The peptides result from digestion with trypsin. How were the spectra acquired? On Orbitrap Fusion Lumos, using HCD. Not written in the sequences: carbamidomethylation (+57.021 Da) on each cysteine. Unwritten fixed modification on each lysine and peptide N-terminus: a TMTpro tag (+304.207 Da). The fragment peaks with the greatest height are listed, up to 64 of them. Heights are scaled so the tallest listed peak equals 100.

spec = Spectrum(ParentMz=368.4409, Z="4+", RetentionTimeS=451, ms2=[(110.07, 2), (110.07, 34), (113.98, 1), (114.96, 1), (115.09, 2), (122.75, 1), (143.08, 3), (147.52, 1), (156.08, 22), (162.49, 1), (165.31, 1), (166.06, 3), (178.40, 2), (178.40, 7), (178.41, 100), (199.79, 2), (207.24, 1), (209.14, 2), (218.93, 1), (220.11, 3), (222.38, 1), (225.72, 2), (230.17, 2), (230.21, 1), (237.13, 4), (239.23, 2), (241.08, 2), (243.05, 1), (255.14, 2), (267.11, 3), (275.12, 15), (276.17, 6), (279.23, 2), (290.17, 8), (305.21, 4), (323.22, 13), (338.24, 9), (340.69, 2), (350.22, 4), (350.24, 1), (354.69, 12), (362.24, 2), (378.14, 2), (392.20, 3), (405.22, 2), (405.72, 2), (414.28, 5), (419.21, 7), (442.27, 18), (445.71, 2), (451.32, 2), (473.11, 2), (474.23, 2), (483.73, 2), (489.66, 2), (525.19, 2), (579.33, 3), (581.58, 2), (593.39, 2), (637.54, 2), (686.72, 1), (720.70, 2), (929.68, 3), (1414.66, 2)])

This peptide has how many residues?
It has 9 residues.

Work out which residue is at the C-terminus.
Histidine (H).

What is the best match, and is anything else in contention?
  HHEEEIVHH: firm

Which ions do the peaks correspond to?
- Imm-H, 110.07
- y1, 156.08
- y2-H2O, 275.12
- b2++, 290.17
- whole tag, 305.21
- IVH internal, 350.22
- b3++, 354.69
- y3, 392.20
- a1, 414.28
- b4++, 419.21
- b1, 442.27
- b5++, 483.73
- HEEE internal, 525.19
- b2, 579.33

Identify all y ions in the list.
y1 and y3.

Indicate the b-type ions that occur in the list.
b1, b2, b3, b4 and b5.